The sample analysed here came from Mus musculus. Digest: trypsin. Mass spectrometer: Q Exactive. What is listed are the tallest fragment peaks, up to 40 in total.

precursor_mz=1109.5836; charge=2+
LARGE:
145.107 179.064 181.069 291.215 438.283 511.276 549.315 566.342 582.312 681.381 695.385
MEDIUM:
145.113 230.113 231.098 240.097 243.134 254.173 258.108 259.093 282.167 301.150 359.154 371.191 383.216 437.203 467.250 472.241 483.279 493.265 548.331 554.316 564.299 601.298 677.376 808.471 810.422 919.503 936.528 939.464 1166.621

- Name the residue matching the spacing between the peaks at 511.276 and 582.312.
  Observed difference: 71.036. Matching residue: alanine (A). Residue mass: 71.037.

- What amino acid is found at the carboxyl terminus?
  Lysine, written K.

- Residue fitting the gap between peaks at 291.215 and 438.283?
  The step is 147.068; phenylalanine (F) has residue mass 147.068 and matches it.

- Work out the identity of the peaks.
  291.215 (y1) | 438.283 (y2) | 566.342 (y3) | 695.385 (y4) | 808.471 (y5) | 936.528 (y6) | 1166.621 (y8) | 282.167 (b1) | 383.216 (b2) | 511.276 (b3) | 582.312 (b4) | 681.381 (b5) | 810.422 (b6) | 939.464 (b7) | 548.331 (y3-H2O) | 549.315 (y3-NH3) | 677.376 (y4-H2O) | 919.503 (y6-NH3) | 493.265 (b3-H2O) | 564.299 (b4-H2O) | 254.173 (a1) | 483.279 (a3) | 554.316 (a4) | 230.113 (internal TQ) | 231.098 (internal TE) | 240.097 (internal EQ-H2O) | 243.134 (internal EL) | 258.108 (internal EQ) | 259.093 (internal EE) | 301.150 (internal TQA) | 359.154 (internal TEQ) | 371.191 (internal EQL) | 472.241 (internal LTEQ)

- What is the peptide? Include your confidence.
  (+144.10)-HTQAVEELTEQLEQFK(+144.10), 99%

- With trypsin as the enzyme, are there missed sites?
  Zero missed sites.